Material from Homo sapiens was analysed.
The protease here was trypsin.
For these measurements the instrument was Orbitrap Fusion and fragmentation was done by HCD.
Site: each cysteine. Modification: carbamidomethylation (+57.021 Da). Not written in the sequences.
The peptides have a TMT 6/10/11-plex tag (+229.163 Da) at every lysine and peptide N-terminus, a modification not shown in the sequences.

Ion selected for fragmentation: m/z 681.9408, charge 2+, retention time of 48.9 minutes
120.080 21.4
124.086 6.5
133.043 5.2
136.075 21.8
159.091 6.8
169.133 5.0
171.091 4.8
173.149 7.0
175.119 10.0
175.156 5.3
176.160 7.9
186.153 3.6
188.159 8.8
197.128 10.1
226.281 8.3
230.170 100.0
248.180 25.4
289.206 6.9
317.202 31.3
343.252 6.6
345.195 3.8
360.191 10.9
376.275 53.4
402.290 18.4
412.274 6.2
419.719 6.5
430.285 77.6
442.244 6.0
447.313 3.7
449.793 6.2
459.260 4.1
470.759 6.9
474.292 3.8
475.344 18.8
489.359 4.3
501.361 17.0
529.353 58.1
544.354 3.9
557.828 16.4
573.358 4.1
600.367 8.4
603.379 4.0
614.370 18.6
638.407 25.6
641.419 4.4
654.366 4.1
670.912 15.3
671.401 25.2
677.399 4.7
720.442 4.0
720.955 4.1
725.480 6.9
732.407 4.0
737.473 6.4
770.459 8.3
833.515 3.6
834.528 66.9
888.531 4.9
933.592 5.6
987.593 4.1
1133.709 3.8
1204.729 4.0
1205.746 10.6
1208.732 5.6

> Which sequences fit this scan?
  SLVPVYVK, 99%

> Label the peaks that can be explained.
230.170 tag ion | 430.285 b2 | 834.528 y5 | 529.353 b3 | 376.275 y1 | 317.202 b1 | 638.407 y3 | 136.075 Imm-Y | 475.344 y2 | 402.290 a2 | 501.361 a3 | 360.191 int PVY | 197.128 int VP | 289.206 a1 | 725.480 b5 | 737.473 y4 | 412.274 b2-H2O | 933.592 y6 | 169.133 int VP-CO | 888.531 b6 | 459.260 int VPVY | 720.442 y4-NH3

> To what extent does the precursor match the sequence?
m/z (calc) = 681.9417; error = -1.3 ppm.

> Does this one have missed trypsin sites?
Count: 0.